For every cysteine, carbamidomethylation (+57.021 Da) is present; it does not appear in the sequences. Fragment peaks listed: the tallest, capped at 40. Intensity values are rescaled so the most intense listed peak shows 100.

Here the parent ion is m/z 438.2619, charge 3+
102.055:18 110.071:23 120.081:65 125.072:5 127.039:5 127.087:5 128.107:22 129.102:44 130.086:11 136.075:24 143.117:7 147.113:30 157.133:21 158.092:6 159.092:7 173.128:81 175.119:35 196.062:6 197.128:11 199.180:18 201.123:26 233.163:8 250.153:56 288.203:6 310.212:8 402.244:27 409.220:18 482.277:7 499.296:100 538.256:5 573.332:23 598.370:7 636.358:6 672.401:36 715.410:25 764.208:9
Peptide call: NYKPVIVPGLGR
Certainty: probable
Close rivals: -
PTMs: none | Molecular formula: C61H101N17O15 | Precursor error: -1.9 ppm | Share of listed intensity explained: 36% | Backbone bonds with an ion: 4 of 11 | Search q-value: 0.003 | Protein: General transcription factor 3C polypeptide 1 (Gtf3c1, Q8K284) | Position in protein: 778-789 | Species: Mus musculus
Interpreted peaks:
499.296  y5
250.153  y5²⁺
175.119  y1
402.244  y4
715.410  b6
136.075  Y immonium
310.212  int. PVI
598.370  y6
482.277  y5-NH3
158.092  y1-NH3

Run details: The sample is from Mus musculus. Conditions of this sample: strain: E14 embryonic stem cells; material: nuclear extract; genotype: endogenous N-terminal FLAG-HA-tagged Kat6b; treatment: FLAG affinity purification, bait KAT6B; extract: anti-FLAG pull-down eluate, in-gel trypsin digest. Digestion of the proteins employed trypsin. Peptides were fragmented with HCD and the spectra were recorded on Orbitrap Fusion Lumos.